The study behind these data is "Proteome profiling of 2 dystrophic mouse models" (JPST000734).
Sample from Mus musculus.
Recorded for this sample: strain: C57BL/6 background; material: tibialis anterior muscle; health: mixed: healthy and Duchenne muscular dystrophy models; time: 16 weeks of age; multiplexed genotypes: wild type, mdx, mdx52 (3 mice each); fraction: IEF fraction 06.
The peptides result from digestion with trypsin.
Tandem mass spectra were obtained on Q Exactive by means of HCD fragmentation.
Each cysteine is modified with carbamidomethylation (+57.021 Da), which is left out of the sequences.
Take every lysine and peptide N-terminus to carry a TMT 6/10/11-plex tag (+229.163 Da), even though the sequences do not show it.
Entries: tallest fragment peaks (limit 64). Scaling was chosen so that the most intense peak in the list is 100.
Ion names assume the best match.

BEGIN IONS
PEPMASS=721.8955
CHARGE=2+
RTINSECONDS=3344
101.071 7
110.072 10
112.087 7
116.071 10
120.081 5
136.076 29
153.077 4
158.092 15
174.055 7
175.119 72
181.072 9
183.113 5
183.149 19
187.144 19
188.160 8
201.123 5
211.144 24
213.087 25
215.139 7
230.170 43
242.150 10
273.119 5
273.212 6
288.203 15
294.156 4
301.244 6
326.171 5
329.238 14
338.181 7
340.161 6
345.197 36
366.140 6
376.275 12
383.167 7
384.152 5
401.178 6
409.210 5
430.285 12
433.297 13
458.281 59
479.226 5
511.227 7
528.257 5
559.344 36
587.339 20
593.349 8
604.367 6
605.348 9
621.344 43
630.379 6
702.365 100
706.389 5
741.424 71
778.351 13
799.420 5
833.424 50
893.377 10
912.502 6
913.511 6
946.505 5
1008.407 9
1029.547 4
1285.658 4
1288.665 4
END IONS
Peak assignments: b4+ at 702.365, y1+ at 175.119, y6+ at 741.424, b2+ at 458.281, cleaved tag at 230.170, b1+ at 345.197, internal-PI at 211.144, b3-H2O+ at 587.339, internal-PI-CO at 183.149, y1-NH3+ at 158.092, a2+ at 430.285, internal-IQ at 242.150, b3+ at 605.348, immonium Q at 101.071, immonium R-NH3 at 112.087, b6+ isotope at 913.511, y3-NH3+ at 401.178, b6+ at 912.502, immonium F at 120.081, y2-NH3+ at 273.119, b5+ at 799.420
ID: DLFD[-18.0106]PIIQDR
Reliability: 85%
Competing matches: something unlisted 15%
Elemental formula: C63[13C]4H104N15[15N]O19
Calculated mass: 1441.7768 Da
Precursor error: -0.3 ppm
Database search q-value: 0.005
From protein: Creatine kinase M-type (Ckm, P07310)
Protein positions: 87-96
Neutral mass: 1441.776 Da